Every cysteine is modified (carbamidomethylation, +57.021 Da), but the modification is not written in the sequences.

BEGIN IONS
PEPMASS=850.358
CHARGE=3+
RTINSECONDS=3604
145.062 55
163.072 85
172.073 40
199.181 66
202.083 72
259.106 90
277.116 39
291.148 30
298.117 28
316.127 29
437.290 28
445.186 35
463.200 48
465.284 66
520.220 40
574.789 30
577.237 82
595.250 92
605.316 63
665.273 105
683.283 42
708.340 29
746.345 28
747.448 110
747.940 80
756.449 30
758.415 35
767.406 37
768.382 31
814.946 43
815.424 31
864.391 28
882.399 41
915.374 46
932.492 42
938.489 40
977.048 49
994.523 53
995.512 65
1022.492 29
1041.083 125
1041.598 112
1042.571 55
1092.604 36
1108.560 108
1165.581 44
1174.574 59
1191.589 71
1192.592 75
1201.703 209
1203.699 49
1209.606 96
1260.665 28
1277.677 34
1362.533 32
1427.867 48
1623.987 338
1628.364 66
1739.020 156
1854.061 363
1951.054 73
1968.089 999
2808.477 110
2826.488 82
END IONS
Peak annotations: 163.07 y2 | 277.12 y4 | 595.25 y8 | 708.34 y9 | 882.40 y11 | 172.07 b3 | 316.13 b5 | 463.20 b6 | 520.22 b7 | 683.28 b8 | 1362.53 b17 | 145.06 y2-H2O | 202.08 y3-H2O | 259.11 y4-H2O | 577.24 y8-H2O | 864.39 y11-H2O | 298.12 b5-H2O | 445.19 b6-H2O | 665.27 b8-H2O | 915.37 b10-H2O
Rank 1: GGGGSFGYSYGGGSGGGFSASSLGGGFGGGS
How sure: probable
Runners-up: none
Mods: none | Molecular formula: C109H149N31O41 | Cleavages seen: 11 of 30 | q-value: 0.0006 | Protein match: Keratin, type I cytoskeletal 9 (KRT9, P35527) | Protein's organism: Homo sapiens | Specificity: one end was not made by the enzyme

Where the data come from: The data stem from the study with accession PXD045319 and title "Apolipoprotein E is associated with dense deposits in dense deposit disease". The analysed material came from Homo sapiens. Experimental condition: material: laser-microdissected glomeruli (FFPE kidney biopsy); clinical group: C3 glomerulonephritis. Digestion enzyme: trypsin.